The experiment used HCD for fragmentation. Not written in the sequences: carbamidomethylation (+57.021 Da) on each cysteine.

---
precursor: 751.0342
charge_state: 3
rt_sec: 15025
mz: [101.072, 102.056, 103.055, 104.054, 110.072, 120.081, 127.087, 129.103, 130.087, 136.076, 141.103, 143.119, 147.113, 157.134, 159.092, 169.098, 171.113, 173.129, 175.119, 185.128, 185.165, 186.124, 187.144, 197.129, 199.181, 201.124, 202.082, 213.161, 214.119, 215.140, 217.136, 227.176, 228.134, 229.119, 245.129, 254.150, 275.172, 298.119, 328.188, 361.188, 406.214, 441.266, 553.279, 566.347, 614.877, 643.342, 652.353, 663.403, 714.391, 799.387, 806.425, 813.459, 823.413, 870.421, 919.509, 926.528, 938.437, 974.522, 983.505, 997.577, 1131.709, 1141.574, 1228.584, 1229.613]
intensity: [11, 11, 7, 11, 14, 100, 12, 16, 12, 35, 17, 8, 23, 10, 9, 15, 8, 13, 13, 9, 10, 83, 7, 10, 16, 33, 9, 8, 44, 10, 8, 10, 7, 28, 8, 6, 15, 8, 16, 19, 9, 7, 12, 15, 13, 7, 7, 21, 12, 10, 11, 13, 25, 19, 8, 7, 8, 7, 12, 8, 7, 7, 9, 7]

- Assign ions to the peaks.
  y1 147.113; y3 275.172; y4 406.214; y5 553.279; y6 652.353; y7 799.387; y8 870.421; y9 983.505; y11 1141.574; b2 214.119; b3 361.188; y1-H2O 129.103; y1-NH3 130.087; y2-NH3 201.124; y8-CH4SO 806.425; y9-CH4SO 919.509; a2 186.124; internal AL-CO 157.134; internal AL 185.128; imm(M) 104.054; imm(F) 120.081

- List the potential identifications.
  1. NVFFSPMSISSALAM[Oxidation]VFMGAK, 99%

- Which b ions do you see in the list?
  b2 and b3.